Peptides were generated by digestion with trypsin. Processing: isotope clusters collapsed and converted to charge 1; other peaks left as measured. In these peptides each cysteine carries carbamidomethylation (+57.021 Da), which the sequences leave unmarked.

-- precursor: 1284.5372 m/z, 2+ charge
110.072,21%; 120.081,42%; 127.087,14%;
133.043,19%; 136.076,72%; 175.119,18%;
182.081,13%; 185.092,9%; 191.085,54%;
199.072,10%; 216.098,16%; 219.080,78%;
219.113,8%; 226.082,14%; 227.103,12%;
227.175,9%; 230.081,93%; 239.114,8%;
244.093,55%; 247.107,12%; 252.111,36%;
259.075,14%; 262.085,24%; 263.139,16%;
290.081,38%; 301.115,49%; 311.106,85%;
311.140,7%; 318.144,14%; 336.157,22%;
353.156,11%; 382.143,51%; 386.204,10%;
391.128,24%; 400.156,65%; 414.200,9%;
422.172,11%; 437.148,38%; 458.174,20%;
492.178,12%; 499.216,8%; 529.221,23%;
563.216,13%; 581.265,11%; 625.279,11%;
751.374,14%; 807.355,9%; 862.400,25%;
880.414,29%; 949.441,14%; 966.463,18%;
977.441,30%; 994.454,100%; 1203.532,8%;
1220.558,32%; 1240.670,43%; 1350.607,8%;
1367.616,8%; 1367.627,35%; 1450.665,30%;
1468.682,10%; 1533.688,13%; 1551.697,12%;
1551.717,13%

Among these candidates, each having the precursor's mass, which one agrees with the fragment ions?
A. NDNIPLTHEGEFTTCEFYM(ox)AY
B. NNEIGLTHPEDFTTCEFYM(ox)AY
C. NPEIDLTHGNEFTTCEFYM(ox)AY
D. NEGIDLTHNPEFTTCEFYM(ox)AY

D fits best. Matched b and y ion counts: 7 for A, 6 for B, 6 for C and 12 for D.

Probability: 99%
Peaks accounted for: 994.454 = b9; 311.106 = internal YM(ox); 219.080 = internal M(ox)A; 136.076 = imm Y; 400.156 = y3; 244.093 = b2; 191.085 = internal M(ox)A-CO; 382.143 = y3-H2O; 301.115 = b3; 120.081 = imm F; 290.081 = internal CE; 437.148 = internal CEF; 252.111 = internal HN; 1367.627 = b12; 1220.558 = b11; 977.441 = b9-NH3; 1450.665 = b13-H2O; 880.414 = b8; 862.400 = b8-H2O; 262.085 = internal TC; 391.128 = internal TCE; 529.221 = b5; 336.157 = y3-CH4SO; 110.072 = imm H; 458.174 = internal FYM(ox); 133.043 = imm C(cam); 966.463 = a9; 216.098 = a2; 226.082 = b2-H2O; 182.081 = y1; 563.216 = y4; 1551.717 = b14-H2O; 227.103 = internal PE; 492.178 = internal TTCE; 353.156 = internal THN; 625.279 = b6-NH3; 1468.682 = b13; 386.204 = a4; 414.200 = b4; 1203.532 = b11-NH3; 499.216 = y4-CH4SO; 1350.607 = b12-NH3; 239.114 = internal TH; 311.140 = internal FY